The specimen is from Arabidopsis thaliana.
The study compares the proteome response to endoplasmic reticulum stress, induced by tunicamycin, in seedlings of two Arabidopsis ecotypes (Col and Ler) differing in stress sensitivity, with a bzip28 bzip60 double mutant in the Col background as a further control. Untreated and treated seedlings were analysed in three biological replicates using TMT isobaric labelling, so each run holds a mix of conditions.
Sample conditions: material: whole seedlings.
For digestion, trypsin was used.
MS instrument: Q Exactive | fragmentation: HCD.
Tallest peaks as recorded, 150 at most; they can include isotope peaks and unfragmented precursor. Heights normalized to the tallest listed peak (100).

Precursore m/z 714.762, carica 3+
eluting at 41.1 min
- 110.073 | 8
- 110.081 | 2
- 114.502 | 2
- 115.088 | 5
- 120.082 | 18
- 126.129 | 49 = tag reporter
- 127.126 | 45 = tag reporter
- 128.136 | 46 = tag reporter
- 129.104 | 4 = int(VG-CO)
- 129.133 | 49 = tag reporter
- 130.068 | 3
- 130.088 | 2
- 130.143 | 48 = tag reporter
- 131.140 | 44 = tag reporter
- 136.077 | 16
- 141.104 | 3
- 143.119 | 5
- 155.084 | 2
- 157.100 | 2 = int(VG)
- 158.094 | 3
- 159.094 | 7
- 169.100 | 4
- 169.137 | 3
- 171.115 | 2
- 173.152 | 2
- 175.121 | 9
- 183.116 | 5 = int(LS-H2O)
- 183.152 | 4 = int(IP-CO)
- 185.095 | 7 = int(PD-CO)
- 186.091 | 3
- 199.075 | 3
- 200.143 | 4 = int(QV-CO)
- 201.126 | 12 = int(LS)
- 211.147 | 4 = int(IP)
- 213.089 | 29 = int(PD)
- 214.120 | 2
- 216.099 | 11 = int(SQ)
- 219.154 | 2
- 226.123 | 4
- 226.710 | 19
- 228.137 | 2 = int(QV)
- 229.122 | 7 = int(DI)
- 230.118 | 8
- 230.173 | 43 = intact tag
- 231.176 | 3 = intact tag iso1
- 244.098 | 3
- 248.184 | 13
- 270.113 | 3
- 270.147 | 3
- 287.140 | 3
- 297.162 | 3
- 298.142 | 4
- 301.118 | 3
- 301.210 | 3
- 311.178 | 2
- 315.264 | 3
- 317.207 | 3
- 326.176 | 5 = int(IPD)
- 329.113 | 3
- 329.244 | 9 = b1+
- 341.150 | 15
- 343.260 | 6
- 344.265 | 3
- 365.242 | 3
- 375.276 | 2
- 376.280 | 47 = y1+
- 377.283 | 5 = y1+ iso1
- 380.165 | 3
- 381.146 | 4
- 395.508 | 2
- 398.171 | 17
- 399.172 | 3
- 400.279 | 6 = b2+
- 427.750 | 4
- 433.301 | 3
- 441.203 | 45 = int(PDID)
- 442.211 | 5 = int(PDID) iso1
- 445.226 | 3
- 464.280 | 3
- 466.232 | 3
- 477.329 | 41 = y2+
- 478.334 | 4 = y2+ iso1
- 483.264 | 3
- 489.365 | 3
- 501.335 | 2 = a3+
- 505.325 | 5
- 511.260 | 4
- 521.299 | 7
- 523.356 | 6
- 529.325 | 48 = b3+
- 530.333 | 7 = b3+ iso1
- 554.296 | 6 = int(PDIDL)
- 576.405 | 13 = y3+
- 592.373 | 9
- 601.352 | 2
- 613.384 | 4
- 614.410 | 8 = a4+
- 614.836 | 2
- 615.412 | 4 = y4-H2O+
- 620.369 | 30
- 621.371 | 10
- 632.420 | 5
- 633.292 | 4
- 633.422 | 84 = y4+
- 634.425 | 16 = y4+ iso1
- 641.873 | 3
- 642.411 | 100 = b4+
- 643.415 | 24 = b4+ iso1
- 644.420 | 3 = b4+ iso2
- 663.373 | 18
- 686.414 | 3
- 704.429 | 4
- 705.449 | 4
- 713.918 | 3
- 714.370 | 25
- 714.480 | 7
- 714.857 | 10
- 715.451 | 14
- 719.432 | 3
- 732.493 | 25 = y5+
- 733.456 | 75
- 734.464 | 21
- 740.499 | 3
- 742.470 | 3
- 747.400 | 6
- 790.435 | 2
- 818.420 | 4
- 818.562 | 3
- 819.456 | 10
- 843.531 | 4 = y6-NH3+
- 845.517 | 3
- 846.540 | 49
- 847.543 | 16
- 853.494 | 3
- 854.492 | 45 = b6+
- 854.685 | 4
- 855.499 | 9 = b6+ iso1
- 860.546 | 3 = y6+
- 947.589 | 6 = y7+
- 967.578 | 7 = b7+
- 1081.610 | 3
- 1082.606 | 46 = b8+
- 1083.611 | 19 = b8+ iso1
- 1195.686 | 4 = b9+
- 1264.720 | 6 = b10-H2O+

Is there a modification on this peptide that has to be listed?
Yes, it bears a TMT 6/10/11-plex tag on the N-terminus and a TMT 6/10/11-plex tag on K16.

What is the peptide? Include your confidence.
(+229.16)-VAEIPDIDLSQVGVTK(+229.16) (99%)

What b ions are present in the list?
b1, b2, b3, b4, b6, b7, b8 and b9.

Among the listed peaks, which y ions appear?
y1, y2, y3, y4, y5, y6 and y7.